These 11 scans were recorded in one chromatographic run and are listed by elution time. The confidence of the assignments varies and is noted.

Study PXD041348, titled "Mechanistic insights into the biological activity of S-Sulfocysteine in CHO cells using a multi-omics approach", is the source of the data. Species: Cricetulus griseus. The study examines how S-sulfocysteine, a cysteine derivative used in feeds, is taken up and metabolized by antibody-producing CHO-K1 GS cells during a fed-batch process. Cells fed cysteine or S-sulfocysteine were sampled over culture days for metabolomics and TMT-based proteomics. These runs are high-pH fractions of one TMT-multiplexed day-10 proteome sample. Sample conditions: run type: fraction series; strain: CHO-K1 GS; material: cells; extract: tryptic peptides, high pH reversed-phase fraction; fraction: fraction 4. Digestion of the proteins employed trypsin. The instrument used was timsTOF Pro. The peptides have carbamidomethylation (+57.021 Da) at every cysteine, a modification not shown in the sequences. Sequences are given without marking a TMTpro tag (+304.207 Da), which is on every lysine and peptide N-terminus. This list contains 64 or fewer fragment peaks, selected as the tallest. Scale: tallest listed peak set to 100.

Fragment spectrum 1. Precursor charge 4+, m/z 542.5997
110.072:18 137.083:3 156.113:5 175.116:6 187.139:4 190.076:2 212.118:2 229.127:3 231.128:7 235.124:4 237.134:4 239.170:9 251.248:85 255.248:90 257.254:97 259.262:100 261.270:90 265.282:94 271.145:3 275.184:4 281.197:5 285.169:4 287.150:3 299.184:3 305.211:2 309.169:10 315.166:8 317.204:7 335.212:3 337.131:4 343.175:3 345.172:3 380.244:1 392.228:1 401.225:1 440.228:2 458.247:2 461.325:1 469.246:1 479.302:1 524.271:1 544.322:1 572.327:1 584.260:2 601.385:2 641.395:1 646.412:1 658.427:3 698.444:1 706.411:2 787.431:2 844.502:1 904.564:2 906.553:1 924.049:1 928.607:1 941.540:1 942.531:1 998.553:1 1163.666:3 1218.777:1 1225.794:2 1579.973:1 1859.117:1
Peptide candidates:
  KKGPGEGVLTLR | 90%
Mass error: +1.2 ppm | Bond coverage: 5 of 11
Fragment assignments:
110.072 18 n/a
137.083 3 n/a
156.113 5 n/a
175.116 6 y1+
187.139 4 n/a
190.076 2 n/a
212.118 2 n/a
229.127 3 n/a
231.128 7 n/a
235.124 4 n/a
237.134 4 n/a
239.170 9 n/a
251.248 85 n/a
255.248 90 n/a
257.254 97 n/a
259.262 100 n/a
261.270 90 n/a
265.282 94 n/a
271.145 3 n/a
275.184 4 n/a
281.197 5 n/a
285.169 4 n/a
287.150 3 n/a
299.184 3 n/a
305.211 2 n/a
309.169 10 n/a
315.166 8 n/a
317.204 7 n/a
335.212 3 n/a
337.131 4 n/a
343.175 3 n/a
345.172 3 n/a
380.244 1 n/a
392.228 1 n/a
401.225 1 n/a
440.228 2 n/a
458.247 2 n/a
461.325 1 n/a
469.246 1 n/a
479.302 1 n/a
524.271 1 n/a
544.322 1 n/a
572.327 1 n/a
584.260 2 n/a
601.385 2 n/a
641.395 1 y6-NH3+
646.412 1 n/a
658.427 3 y6+
698.444 1 n/a
706.411 2 n/a
787.431 2 n/a
844.502 1 y8+
904.564 2 n/a
906.553 1 n/a
924.049 1 n/a
928.607 1 n/a
941.540 1 y9+
942.531 1 n/a
998.553 1 y10+
1163.666 3 n/a
1218.777 1 n/a
1225.794 2 n/a
1579.973 1 n/a
1859.117 1 n/a

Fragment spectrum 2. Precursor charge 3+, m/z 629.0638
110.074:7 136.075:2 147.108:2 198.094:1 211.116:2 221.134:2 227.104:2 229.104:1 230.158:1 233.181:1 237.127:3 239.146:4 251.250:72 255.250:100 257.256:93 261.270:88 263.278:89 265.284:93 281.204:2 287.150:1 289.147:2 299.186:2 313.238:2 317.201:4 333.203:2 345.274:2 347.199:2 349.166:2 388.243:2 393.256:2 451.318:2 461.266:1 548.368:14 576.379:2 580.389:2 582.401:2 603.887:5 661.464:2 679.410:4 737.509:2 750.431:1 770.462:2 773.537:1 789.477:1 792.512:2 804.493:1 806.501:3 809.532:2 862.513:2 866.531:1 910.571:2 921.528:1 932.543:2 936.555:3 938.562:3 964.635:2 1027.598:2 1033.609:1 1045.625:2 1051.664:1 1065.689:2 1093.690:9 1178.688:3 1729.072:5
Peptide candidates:
  KINELMPK | 90%
Mass error: +0.4 ppm | Bond coverage: 6 of 7
Fragment assignments:
110.074 7 n/a
136.075 2 n/a
147.108 2 n/a
198.094 1 n/a
211.116 2 n/a
221.134 2 n/a
227.104 2 n/a
229.104 1 n/a
230.158 1 n/a
233.181 1 n/a
237.127 3 n/a
239.146 4 n/a
251.250 72 n/a
255.250 100 n/a
257.256 93 n/a
261.270 88 n/a
263.278 89 n/a
265.284 93 n/a
281.204 2 n/a
287.150 1 n/a
289.147 2 n/a
299.186 2 n/a
313.238 2 n/a
317.201 4 n/a
333.203 2 n/a
345.274 2 n/a
347.199 2 n/a
349.166 2 n/a
388.243 2 y4-NH3++
393.256 2 n/a
451.318 2 y1+
461.266 1 y5++
548.368 14 y2+
576.379 2 n/a
580.389 2 n/a
582.401 2 n/a
603.887 5 b5++
661.464 2 n/a
679.410 4 y3+
737.509 2 b1+
750.431 1 n/a
770.462 2 n/a
773.537 1 n/a
789.477 1 n/a
792.512 2 n/a
804.493 1 n/a
806.501 3 n/a
809.532 2 n/a
862.513 2 n/a
866.531 1 n/a
910.571 2 n/a
921.528 1 y5+
932.543 2 n/a
936.555 3 n/a
938.562 3 n/a
964.635 2 b3+
1027.598 2 n/a
1033.609 1 n/a
1045.625 2 n/a
1051.664 1 n/a
1065.689 2 a4+
1093.690 9 b4+
1178.688 3 n/a
1729.072 5 n/a

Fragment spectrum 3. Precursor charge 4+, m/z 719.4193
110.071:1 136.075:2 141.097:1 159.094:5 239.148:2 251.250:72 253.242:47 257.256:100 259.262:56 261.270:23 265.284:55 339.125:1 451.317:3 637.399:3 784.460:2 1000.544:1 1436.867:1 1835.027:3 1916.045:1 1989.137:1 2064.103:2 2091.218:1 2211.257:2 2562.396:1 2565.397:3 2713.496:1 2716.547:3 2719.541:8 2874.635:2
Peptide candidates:
  KIADEKYNDTFWK | 90%
Mass error: +1.6 ppm | Bond coverage: 4 of 12 | Protein's organism: Cricetulus griseus
Fragment assignments:
110.071 1 n/a
136.075 2 Y immonium
141.097 1 n/a
159.094 5 W immonium
239.148 2 n/a
251.250 72 n/a
253.242 47 n/a
257.256 100 n/a
259.262 56 n/a
261.270 23 n/a
265.284 55 n/a
339.125 1 n/a
451.317 3 y1+
637.399 3 y2+
784.460 2 y3+
1000.544 1 y5+
1436.867 1 n/a
1835.027 3 n/a
1916.045 1 n/a
1989.137 1 n/a
2064.103 2 n/a
2091.218 1 b10+
2211.257 2 n/a
2562.396 1 n/a
2565.397 3 n/a
2713.496 1 n/a
2716.547 3 n/a
2719.541 8 n/a
2874.635 2 precursor+

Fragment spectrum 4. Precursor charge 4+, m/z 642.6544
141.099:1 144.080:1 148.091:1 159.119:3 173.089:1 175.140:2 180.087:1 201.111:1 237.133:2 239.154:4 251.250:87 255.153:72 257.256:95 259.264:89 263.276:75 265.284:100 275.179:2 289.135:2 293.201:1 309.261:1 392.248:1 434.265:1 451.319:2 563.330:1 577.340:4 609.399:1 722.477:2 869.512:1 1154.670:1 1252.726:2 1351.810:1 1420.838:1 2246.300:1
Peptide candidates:
  SKAEEVVSFVKK | 90%
Mass error: +1.7 ppm | Bond coverage: 5 of 11 | Protein's organism: Cricetulus griseus
Fragment assignments:
141.099 1 n/a
144.080 1 n/a
148.091 1 n/a
159.119 3 n/a
173.089 1 n/a
175.140 2 n/a
180.087 1 n/a
201.111 1 n/a
237.133 2 n/a
239.154 4 n/a
251.250 87 n/a
255.153 72 n/a
257.256 95 n/a
259.264 89 n/a
263.276 75 n/a
265.284 100 n/a
275.179 2 n/a
289.135 2 n/a
293.201 1 n/a
309.261 1 n/a
392.248 1 b1+
434.265 1 n/a
451.319 2 y1+
563.330 1 n/a
577.340 4 b5++
609.399 1 n/a
722.477 2 n/a
869.512 1 n/a
1154.670 1 n/a
1252.726 2 b6+
1351.810 1 b7+
1420.838 1 b8-H2O+
2246.300 1 n/a

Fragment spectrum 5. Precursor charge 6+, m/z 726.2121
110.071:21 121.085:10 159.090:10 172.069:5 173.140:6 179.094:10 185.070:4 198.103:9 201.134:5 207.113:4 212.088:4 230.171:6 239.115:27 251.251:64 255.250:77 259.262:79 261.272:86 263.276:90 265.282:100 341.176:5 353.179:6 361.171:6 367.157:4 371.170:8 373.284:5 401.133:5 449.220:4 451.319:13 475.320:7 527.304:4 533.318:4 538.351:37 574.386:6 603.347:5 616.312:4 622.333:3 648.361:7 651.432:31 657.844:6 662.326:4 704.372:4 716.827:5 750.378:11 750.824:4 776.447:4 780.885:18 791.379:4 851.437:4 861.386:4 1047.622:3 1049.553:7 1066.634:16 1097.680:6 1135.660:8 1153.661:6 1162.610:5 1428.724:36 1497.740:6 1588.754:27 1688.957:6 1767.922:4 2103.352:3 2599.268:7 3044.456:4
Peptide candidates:
  KEAESCDCLQGFQLTHSLGGGTGSGMGTLLISK | 90%
Mass error: -3.3 ppm | Bond coverage: 7 of 32
Fragment assignments:
110.071 21 H immonium
121.085 10 n/a
159.090 10 n/a
172.069 5 n/a
173.140 6 n/a
179.094 10 n/a
185.070 4 n/a
198.103 9 n/a
201.134 5 n/a
207.113 4 n/a
212.088 4 n/a
230.171 6 n/a
239.115 27 n/a
251.251 64 n/a
255.250 77 n/a
259.262 79 n/a
261.272 86 n/a
263.276 90 n/a
265.282 100 n/a
341.176 5 n/a
353.179 6 n/a
361.171 6 n/a
367.157 4 n/a
371.170 8 n/a
373.284 5 n/a
401.133 5 n/a
449.220 4 n/a
451.319 13 y1+
475.320 7 n/a
527.304 4 n/a
533.318 4 n/a
538.351 37 y2+
574.386 6 n/a
603.347 5 n/a
616.312 4 n/a
622.333 3 n/a
648.361 7 n/a
651.432 31 y3+
657.844 6 n/a
662.326 4 n/a
704.372 4 n/a
716.827 5 n/a
750.378 11 n/a
750.824 4 n/a
776.447 4 n/a
780.885 18 n/a
791.379 4 n/a
851.437 4 n/a
861.386 4 n/a
1047.622 3 n/a
1049.553 7 n/a
1066.634 16 b4+
1097.680 6 n/a
1135.660 8 b5-H2O+
1153.661 6 b5+
1162.610 5 n/a
1428.724 36 b7+
1497.740 6 n/a
1588.754 27 b8+
1688.957 6 n/a
1767.922 4 n/a
2103.352 3 n/a
2599.268 7 n/a
3044.456 4 n/a

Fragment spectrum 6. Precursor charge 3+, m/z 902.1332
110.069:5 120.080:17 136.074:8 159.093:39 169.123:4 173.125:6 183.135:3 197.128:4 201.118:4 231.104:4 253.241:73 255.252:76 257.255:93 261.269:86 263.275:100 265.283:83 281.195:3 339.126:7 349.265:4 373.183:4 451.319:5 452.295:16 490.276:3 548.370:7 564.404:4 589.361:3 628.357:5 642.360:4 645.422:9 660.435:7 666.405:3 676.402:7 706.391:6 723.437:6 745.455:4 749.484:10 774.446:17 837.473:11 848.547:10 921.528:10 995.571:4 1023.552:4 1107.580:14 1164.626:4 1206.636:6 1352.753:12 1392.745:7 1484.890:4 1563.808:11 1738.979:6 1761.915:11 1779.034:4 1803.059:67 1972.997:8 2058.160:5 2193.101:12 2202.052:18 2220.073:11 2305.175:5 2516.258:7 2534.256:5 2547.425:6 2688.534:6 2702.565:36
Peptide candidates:
  LGNGQFGEVWMGTWNGNTK | 90%
Mass error: +2.0 ppm | Bond coverage: 11 of 18 | Protein's organism: Cricetulus griseus
Fragment assignments:
110.069 5 n/a
120.080 17 F immonium
136.074 8 n/a
159.093 39 W immonium
169.123 4 n/a
173.125 6 n/a
183.135 3 n/a
197.128 4 n/a
201.118 4 n/a
231.104 4 n/a
253.241 73 n/a
255.252 76 n/a
257.255 93 n/a
261.269 86 n/a
263.275 100 n/a
265.283 83 n/a
281.195 3 n/a
339.126 7 n/a
349.265 4 n/a
373.183 4 n/a
451.319 5 y1+
452.295 16 n/a
490.276 3 n/a
548.370 7 n/a
564.404 4 n/a
589.361 3 b3+
628.357 5 n/a
642.360 4 n/a
645.422 9 n/a
660.435 7 n/a
666.405 3 y3+
676.402 7 n/a
706.391 6 n/a
723.437 6 y4+
745.455 4 n/a
749.484 10 n/a
774.446 17 b5+
837.473 11 y5+
848.547 10 n/a
921.528 10 b6+
995.571 4 n/a
1023.552 4 y6+
1107.580 14 b8+
1164.626 4 n/a
1206.636 6 b9+
1352.753 12 n/a
1392.745 7 b10+
1484.890 4 n/a
1563.808 11 n/a
1738.979 6 n/a
1761.915 11 n/a
1779.034 4 n/a
1803.059 67 n/a
1972.997 8 n/a
2058.160 5 n/a
2193.101 12 n/a
2202.052 18 n/a
2220.073 11 n/a
2305.175 5 n/a
2516.258 7 n/a
2534.256 5 n/a
2547.425 6 n/a
2688.534 6 n/a
2702.565 36 n/a

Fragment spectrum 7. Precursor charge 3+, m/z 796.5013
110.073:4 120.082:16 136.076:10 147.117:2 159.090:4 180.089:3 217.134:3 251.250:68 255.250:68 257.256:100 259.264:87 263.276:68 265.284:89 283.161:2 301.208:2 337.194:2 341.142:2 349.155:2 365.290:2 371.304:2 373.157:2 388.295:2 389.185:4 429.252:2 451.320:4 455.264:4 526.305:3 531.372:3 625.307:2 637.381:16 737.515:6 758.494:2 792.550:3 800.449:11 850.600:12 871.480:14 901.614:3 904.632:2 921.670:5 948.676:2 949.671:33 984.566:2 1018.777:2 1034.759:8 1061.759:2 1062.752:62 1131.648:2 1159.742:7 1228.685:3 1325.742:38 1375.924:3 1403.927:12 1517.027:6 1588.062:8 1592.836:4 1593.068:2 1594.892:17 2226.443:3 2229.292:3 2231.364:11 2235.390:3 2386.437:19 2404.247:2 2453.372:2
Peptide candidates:
  KIVIPPFLAYGEK | 99%
Mass error: +0.5 ppm | Bond coverage: 11 of 12
Fragment assignments:
110.073 4 n/a
120.082 16 F immonium
136.076 10 Y immonium
147.117 2 n/a
159.090 4 n/a
180.089 3 n/a
217.134 3 n/a
251.250 68 n/a
255.250 68 n/a
257.256 100 n/a
259.264 87 n/a
263.276 68 n/a
265.284 89 n/a
283.161 2 n/a
301.208 2 n/a
337.194 2 n/a
341.142 2 n/a
349.155 2 n/a
365.290 2 n/a
371.304 2 n/a
373.157 2 n/a
388.295 2 n/a
389.185 4 n/a
429.252 2 internal PFLA
451.320 4 y1+
455.264 4 internal IPPF
526.305 3 internal PPFLA
531.372 3 n/a
625.307 2 n/a
637.381 16 y3+
737.515 6 b1+
758.494 2 n/a
792.550 3 n/a
800.449 11 y4+
850.600 12 b2+
871.480 14 y5+
901.614 3 n/a
904.632 2 n/a
921.670 5 a3+
948.676 2 n/a
949.671 33 b3+
984.566 2 y6+
1018.777 2 n/a
1034.759 8 a4+
1061.759 2 n/a
1062.752 62 b4+
1131.648 2 y7+
1159.742 7 n/a
1228.685 3 y8+
1325.742 38 y9+
1375.924 3 a7+
1403.927 12 b7+
1517.027 6 b8+
1588.062 8 b9+
1592.836 4 n/a
1593.068 2 n/a
1594.892 17 n/a
2226.443 3 n/a
2229.292 3 n/a
2231.364 11 n/a
2235.390 3 n/a
2386.437 19 n/a
2404.247 2 n/a
2453.372 2 n/a

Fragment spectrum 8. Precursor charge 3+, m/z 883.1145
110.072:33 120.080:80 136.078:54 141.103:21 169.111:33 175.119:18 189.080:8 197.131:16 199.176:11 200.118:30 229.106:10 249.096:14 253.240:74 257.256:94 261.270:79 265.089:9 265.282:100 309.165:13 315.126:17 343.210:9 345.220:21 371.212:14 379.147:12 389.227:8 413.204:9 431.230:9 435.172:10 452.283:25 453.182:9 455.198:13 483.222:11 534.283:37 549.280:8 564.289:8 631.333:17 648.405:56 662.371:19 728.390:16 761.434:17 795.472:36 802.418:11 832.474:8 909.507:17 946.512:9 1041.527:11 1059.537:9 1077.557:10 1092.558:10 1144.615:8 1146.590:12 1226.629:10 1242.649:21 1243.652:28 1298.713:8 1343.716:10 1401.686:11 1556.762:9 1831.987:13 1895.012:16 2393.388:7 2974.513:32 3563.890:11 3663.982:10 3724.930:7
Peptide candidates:
  FPVFNMSYNPAENAVLLCTR | 99%
Mass error: -1.6 ppm | Bond coverage: 12 of 19 | Protein's organism: Cricetulus griseus
Fragment assignments:
110.072 33 n/a
120.080 80 F immonium
136.078 54 Y immonium
141.103 21 n/a
169.111 33 n/a
175.119 18 y1+
189.080 8 n/a
197.131 16 n/a
199.176 11 n/a
200.118 30 n/a
229.106 10 n/a
249.096 14 n/a
253.240 74 n/a
257.256 94 n/a
261.270 79 n/a
265.089 9 n/a
265.282 100 n/a
309.165 13 n/a
315.126 17 n/a
343.210 9 n/a
345.220 21 n/a
371.212 14 n/a
379.147 12 n/a
389.227 8 n/a
413.204 9 n/a
431.230 9 n/a
435.172 10 n/a
452.283 25 b1+
453.182 9 n/a
455.198 13 n/a
483.222 11 internal PAENA
534.283 37 n/a
549.280 8 y4+
564.289 8 n/a
631.333 17 n/a
648.405 56 b3+
662.371 19 y5+
728.390 16 n/a
761.434 17 y6+
795.472 36 b4+
802.418 11 n/a
832.474 8 y7+
909.507 17 b5+
946.512 9 y8+
1041.527 11 n/a
1059.537 9 n/a
1077.557 10 n/a
1092.558 10 n/a
1144.615 8 n/a
1146.590 12 y10+
1226.629 10 y11-NH3+
1242.649 21 n/a
1243.652 28 y11+
1298.713 8 n/a
1343.716 10 n/a
1401.686 11 n/a
1556.762 9 n/a
1831.987 13 n/a
1895.012 16 n/a
2393.388 7 n/a
2974.513 32 n/a
3563.890 11 n/a
3663.982 10 n/a
3724.930 7 n/a

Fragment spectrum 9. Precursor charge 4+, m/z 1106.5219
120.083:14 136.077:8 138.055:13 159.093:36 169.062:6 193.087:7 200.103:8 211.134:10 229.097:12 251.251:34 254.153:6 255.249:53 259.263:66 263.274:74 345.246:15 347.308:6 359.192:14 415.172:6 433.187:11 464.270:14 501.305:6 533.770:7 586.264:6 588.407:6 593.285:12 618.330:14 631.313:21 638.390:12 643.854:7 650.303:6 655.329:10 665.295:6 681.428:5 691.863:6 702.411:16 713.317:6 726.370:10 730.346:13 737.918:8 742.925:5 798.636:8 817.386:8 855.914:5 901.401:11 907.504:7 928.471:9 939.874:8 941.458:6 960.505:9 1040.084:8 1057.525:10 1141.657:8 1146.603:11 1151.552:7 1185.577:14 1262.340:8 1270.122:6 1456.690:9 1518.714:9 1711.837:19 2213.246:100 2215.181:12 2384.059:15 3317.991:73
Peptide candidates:
  MYTDIQEPMLNAAQEQFGGNPFASLVSSTSSGEGSQPSR | 60%
  other | 40%
Fragment assignments:
120.083 14 F immonium
136.077 8 Y immonium
138.055 13 n/a
159.093 36 n/a
169.062 6 n/a
193.087 7 n/a
200.103 8 n/a
211.134 10 n/a
229.097 12 n/a
251.251 34 n/a
254.153 6 n/a
255.249 53 n/a
259.263 66 n/a
263.274 74 n/a
345.246 15 n/a
347.308 6 n/a
359.192 14 n/a
415.172 6 n/a
433.187 11 n/a
464.270 14 n/a
501.305 6 n/a
533.770 7 n/a
586.264 6 n/a
588.407 6 n/a
593.285 12 n/a
618.330 14 n/a
631.313 21 y6+
638.390 12 n/a
643.854 7 n/a
650.303 6 n/a
655.329 10 n/a
665.295 6 n/a
681.428 5 n/a
691.863 6 n/a
702.411 16 n/a
713.317 6 n/a
726.370 10 n/a
730.346 13 n/a
737.918 8 n/a
742.925 5 n/a
798.636 8 n/a
817.386 8 y8+
855.914 5 n/a
901.401 11 n/a
907.504 7 n/a
928.471 9 b5+
939.874 8 n/a
941.458 6 n/a
960.505 9 n/a
1040.084 8 n/a
1057.525 10 n/a
1141.657 8 n/a
1146.603 11 n/a
1151.552 7 n/a
1185.577 14 b7+
1262.340 8 n/a
1270.122 6 n/a
1456.690 9 n/a
1518.714 9 n/a
1711.837 19 b12+
2213.246 100 n/a
2215.181 12 n/a
2384.059 15 n/a
3317.991 73 n/a

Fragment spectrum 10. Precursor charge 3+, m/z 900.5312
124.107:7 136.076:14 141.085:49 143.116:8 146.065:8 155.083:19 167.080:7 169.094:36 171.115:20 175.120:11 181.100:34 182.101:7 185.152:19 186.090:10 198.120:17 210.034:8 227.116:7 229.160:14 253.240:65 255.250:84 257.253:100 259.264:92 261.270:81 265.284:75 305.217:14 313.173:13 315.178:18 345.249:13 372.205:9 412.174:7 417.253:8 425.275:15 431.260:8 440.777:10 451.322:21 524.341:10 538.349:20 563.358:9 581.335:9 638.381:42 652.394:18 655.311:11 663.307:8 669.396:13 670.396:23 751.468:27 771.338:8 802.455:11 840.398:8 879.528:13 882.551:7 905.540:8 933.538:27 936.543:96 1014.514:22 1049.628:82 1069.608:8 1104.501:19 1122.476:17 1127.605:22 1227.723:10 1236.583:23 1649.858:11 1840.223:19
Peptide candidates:
  LYGIQGIPTLIVLDPQGEVITR | 90%
Mass error: +4.6 ppm | Bond coverage: 10 of 21
Fragment assignments:
124.107 7 n/a
136.076 14 Y immonium
141.085 49 n/a
143.116 8 n/a
146.065 8 n/a
155.083 19 n/a
167.080 7 n/a
169.094 36 n/a
171.115 20 n/a
175.120 11 y1+
181.100 34 n/a
182.101 7 n/a
185.152 19 n/a
186.090 10 n/a
198.120 17 n/a
210.034 8 n/a
227.116 7 n/a
229.160 14 n/a
253.240 65 n/a
255.250 84 n/a
257.253 100 n/a
259.264 92 n/a
261.270 81 n/a
265.284 75 n/a
305.217 14 whole tag
313.173 13 n/a
315.178 18 n/a
345.249 13 n/a
372.205 9 n/a
412.174 7 n/a
417.253 8 n/a
425.275 15 internal IPTL
431.260 8 n/a
440.777 10 n/a
451.322 21 n/a
524.341 10 internal PTLIV
538.349 20 n/a
563.358 9 b2-H2O+
581.335 9 n/a
638.381 42 b3+
652.394 18 n/a
655.311 11 n/a
663.307 8 n/a
669.396 13 n/a
670.396 23 y12++
751.468 27 b4+
771.338 8 n/a
802.455 11 y7+
840.398 8 n/a
879.528 13 b5+
882.551 7 n/a
905.540 8 n/a
933.538 27 n/a
936.543 96 b6+
1014.514 22 y9+
1049.628 82 b7+
1069.608 8 n/a
1104.501 19 n/a
1122.476 17 n/a
1127.605 22 y10+
1227.723 10 n/a
1236.583 23 n/a
1649.858 11 n/a
1840.223 19 n/a

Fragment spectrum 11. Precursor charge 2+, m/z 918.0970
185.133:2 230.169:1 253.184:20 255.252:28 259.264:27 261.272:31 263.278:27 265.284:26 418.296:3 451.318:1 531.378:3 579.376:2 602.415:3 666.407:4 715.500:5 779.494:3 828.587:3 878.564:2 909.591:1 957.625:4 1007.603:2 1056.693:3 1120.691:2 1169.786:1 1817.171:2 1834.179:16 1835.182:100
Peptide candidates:
  LIALLEVLSQK | 90%
Mass error: +0.3 ppm | Bond coverage: 10 of 10
Fragment assignments:
185.133 2 n/a
230.169 1 n/a
253.184 20 n/a
255.252 28 n/a
259.264 27 n/a
261.272 31 n/a
263.278 27 n/a
265.284 26 n/a
418.296 3 b1+
451.318 1 y1+
531.378 3 b2+
579.376 2 y2+
602.415 3 b3+
666.407 4 y3+
715.500 5 b4+
779.494 3 y4+
828.587 3 b5+
878.564 2 y5+
909.591 1 n/a
957.625 4 b6+
1007.603 2 y6+
1056.693 3 b7+
1120.691 2 y7+
1169.786 1 b8+
1817.171 2 n/a
1834.179 16 n/a
1835.182 100 precursor+